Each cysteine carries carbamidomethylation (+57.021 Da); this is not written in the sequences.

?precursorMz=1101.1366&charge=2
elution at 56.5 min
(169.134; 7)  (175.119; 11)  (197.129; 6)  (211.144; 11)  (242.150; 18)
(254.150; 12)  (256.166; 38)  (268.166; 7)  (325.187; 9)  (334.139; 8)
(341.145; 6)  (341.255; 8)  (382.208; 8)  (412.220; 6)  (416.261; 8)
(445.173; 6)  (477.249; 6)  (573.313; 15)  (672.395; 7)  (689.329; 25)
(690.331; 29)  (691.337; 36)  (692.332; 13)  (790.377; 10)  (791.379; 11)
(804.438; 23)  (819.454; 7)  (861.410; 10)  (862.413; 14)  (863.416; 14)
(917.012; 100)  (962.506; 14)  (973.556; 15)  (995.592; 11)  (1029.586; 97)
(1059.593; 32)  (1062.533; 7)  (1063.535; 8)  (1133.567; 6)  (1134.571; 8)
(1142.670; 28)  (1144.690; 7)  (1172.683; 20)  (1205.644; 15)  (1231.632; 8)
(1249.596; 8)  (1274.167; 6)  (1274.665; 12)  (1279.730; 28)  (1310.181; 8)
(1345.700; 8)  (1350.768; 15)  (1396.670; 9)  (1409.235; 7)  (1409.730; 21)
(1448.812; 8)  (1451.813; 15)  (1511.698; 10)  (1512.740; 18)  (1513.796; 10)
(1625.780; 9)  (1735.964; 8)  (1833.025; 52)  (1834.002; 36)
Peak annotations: y1 175.119 | y6 573.313 | y8 819.454 | y10 1029.586 | y11 1142.670 | y12 1279.730 | y13 1350.768 | y14 1451.813 | y18 1735.964 | y19 1833.025 | y19(2+) 917.012 | y20(2+) 973.556 | b3 256.166 | b12 1059.593 | b13 1172.683 | a13 1144.690 | int(LP) 211.144 | int(LPG) 268.166 | int(LPGG) 325.187 | int(PGGGL) 382.208
Peptide matches:
1. VGVLPGGGLTAHLPLFVGVGNAR | 99%
PTMs: none; Formula: C101H165N29O26; Calculated mass: 2200.2481 Da; Error: +4.8 ppm; Share of listed intensity explained: 50%; From protein: Enoyl-CoA hydratase/isomerase (FRAAL1641, Q0RQ80); Measured neutral mass: 2200.259 Da

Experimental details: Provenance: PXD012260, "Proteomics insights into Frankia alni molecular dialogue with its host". The biological source of the sample is Frankia alni ACN14a. Recorded for this sample: strain: ACN14a. Digestion: trypsin. Measurements were performed with Q Exactive as the instrument.